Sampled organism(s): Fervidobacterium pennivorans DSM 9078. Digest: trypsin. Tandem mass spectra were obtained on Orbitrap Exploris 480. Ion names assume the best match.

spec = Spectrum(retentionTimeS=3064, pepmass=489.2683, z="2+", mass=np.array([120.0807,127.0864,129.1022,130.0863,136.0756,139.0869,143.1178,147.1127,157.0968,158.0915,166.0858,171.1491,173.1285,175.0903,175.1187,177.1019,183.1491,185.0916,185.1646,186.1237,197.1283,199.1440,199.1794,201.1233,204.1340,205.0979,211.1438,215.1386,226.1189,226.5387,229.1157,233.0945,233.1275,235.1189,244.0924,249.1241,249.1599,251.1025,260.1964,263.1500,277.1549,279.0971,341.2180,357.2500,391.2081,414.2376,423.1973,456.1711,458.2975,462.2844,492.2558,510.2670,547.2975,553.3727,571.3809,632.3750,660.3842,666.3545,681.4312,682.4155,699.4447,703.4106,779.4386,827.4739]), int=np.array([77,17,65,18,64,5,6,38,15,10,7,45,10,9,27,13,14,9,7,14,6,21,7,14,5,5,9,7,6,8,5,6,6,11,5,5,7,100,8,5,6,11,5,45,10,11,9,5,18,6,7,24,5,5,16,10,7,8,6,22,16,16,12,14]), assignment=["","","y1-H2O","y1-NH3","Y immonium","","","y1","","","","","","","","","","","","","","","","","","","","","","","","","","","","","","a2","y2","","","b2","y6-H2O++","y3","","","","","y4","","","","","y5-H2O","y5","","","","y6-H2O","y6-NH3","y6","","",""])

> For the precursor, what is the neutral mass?
The value is 976.522 Da, the product of (m/z − 1.00728) and 2.

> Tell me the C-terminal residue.
Lysine, symbol K.

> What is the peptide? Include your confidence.
#1 DYQLTPIK (99%)

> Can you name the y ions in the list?
y1, y2, y3, y4, y5 and y6.

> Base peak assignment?
Ion: a2. m/z: 251.1025. Corresponds to the first 2 residues (DY), charge 1+, minus CO.

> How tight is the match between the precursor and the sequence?
Computed m/z 489.2687, giving -0.9 ppm error.

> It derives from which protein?
Phosphate propanoyltransferase (Ferpe_1605, H9UDS1), residues 31 to 38.